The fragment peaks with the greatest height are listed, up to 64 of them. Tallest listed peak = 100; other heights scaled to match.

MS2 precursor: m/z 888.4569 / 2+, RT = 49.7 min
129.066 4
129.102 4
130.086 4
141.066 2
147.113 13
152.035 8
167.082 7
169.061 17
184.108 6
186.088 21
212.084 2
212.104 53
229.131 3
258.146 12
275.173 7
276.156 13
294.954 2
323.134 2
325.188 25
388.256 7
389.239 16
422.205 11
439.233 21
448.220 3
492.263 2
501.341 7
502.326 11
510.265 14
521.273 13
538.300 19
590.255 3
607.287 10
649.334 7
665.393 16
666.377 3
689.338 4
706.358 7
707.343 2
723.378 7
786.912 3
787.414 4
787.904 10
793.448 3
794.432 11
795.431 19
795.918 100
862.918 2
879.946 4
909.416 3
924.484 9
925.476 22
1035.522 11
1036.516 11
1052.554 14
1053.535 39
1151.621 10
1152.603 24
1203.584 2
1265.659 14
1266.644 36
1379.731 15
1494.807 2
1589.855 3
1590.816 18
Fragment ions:
y1 +K 147.113
y2 +Q(+0.98) 276.156
y3 +L 389.239
y4 +L 502.326
y5 +Y 665.393
y6 +E 794.432
y7 +M 925.476
y8 +Q 1053.535
y9 +V 1152.603
y10 +N 1266.644
y11 +L 1379.731
y13 +PN 1590.816
y13²⁺ 795.918
b2 +GQ 186.088
b5 +PNL 510.265
b7 +NV 723.378
y1-H2O 129.102
y1-NH3 130.086
y2-H2O 258.146
y8-H2O 1035.522
y8-NH3 1036.516
y13-H2O²⁺ 786.912
y13-NH3²⁺ 787.414
b2-NH3 169.061
b5-H2O 492.263
b6-NH3 607.287
b7-NH3 706.358
precursor-NH3²⁺ 879.946
int PN-CO 184.108
int PN 212.104
int PNL 325.188
int PNLN 439.233
int PNLNV 538.300
Best candidate: GQPNLNVQMEYLLQ(+0.98)K
Confidence in the match: 0.99
Theoretical neutral mass: 1774.8924 Da; Error: +3.9 ppm; Share of listed intensity explained: 76%; Cleavages seen: 12 of 14; Precursor neutral mass: 1774.899 Da; Residues whose order the peaks leave open: G1-Q2, P3-N4

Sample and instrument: The material is from Homo sapiens. Digestion protease: trypsin. Spectra were acquired by HCD fragmentation.